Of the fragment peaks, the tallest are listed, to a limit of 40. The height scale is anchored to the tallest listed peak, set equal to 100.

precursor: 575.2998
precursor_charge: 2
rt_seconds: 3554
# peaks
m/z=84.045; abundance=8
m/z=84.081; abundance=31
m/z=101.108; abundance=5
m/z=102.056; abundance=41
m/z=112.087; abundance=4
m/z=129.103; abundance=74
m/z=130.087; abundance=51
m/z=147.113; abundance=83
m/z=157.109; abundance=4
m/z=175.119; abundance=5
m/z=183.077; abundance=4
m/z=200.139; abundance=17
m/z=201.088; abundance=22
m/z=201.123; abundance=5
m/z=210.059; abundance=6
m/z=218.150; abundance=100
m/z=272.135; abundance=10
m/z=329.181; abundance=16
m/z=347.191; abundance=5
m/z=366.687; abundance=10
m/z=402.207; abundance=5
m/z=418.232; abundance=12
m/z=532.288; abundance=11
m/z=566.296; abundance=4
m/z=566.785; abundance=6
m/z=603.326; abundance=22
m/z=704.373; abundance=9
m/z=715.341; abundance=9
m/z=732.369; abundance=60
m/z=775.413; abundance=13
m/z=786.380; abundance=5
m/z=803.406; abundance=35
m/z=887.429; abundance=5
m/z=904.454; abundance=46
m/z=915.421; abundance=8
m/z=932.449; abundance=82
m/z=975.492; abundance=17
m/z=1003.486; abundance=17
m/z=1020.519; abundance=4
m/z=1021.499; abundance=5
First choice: RDFLAEAEAK [confident]
Calculated mass: 1148.5826 Da
Share of listed intensity explained: 97%
Backbone bonds with an ion: 7 of 9
Source protein: Large ribosomal subunit protein uL3 (rpl-3, P50880)
Protein positions: 391-400
Protein's organism: Caenorhabditis elegans
Neutral mass: 1148.585 Da
Residues the ladder does not order: R1-D2, F3-L4
Peak labels: 147.113 -> y1 | 218.150 -> y2 | 347.191 -> y3 | 418.232 -> y4 | 272.135 -> b2 | 532.288 -> b4 | 603.326 -> b5 | 732.369 -> b6 | 366.687 -> b6++ | 803.406 -> b7 | 402.207 -> b7++ | 932.449 -> b8 | 1003.486 -> b9 | 129.103 -> y1-H2O | 130.087 -> y1-NH3 | 200.139 -> y2-H2O | 201.123 -> y2-NH3 | 329.181 -> y3-H2O | 715.341 -> b6-NH3 | 786.380 -> b7-NH3 | 915.421 -> b8-NH3 | 704.373 -> a6 | 775.413 -> a7 | 904.454 -> a8 | 975.492 -> a9 | 566.296 -> p-H2O++ | 566.785 -> p-NH3++ | 183.077 -> internal-AE-H2O | 201.088 -> internal-AE | 84.045 -> immonium E-H2O | 84.081 -> immonium K-NH3 | 101.108 -> immonium K | 102.056 -> immonium E | 112.087 -> immonium R-NH3

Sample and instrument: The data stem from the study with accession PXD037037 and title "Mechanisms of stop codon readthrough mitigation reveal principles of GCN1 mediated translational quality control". Organisms in this study: Caenorhabditis elegans and Homo sapiens. The protein sample was treated with trypsin for digestion. Instrument: Q Exactive HF; fragmentation: HCD.